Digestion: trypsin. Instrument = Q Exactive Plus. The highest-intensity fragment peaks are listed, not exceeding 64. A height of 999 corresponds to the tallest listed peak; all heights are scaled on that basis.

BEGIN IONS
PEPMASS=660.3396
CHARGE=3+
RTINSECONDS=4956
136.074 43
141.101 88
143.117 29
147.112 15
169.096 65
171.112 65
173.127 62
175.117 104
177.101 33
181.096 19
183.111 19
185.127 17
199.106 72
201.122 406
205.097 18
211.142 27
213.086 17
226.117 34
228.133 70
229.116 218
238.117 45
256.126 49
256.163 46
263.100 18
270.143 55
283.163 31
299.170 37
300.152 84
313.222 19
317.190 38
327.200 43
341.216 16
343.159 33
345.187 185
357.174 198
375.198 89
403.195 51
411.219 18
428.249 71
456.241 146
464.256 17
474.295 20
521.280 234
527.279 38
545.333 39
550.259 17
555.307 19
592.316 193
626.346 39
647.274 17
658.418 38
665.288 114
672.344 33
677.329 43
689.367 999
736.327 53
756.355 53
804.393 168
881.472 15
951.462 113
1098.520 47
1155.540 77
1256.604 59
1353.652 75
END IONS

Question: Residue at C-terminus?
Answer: R, arginine.

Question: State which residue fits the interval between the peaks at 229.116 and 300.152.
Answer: The observed gap, 71.036, agrees with the residue mass of alanine (A), 71.037.

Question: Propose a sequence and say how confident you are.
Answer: DLAGVVAPTGFFDPAGFAAR
Confidence in the match: 99%
Other possibilities: nothing close

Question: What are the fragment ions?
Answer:
  141.101 AP-CO internal
  143.117 VA-CO internal
  169.096 AP internal
  171.112 VA internal
  175.117 y1+
  177.101 GF-CO internal
  181.096 PT-H2O internal
  185.127 LA internal
  199.106 PT internal
  201.122 a2+
  205.097 GF internal
  213.086 DP internal
  226.117 PAG internal
  228.133 AGV internal
  229.116 b2+
  238.117 PTG-H2O internal
  256.126 PTG internal
  256.163 GVV internal
  263.100 FD internal
  270.143 APT internal
  300.152 b3+
  317.190 y3+
  327.200 AGVV internal
  341.216 LAGV internal
  345.187 y7++
  357.174 b4+
  403.195 PTGF internal
  428.249 a5+
  456.241 b5+
  464.256 y4+
  521.280 y5+
  550.259 PTGFF internal
  555.307 b6+
  592.316 y6+
  626.346 b7+
  665.288 PTGFFD internal
  672.344 y7-NH3+
  677.329 y13++
  689.367 y7+
  804.393 y8+
  881.472 b10+
  951.462 y9+
  1098.520 y10+
  1155.540 y11+
  1256.604 y12+
  1353.652 y13+

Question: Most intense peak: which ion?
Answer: m/z 689.367 is assigned as y7+, that is, the last 7 residues (PAGFAAR), charge 1+.

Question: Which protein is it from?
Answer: Protein fucoxanthin chlorophyll a/c protein (Lhcx2, B7FR60), residues 29 to 48.

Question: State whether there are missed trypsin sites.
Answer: Zero missed sites.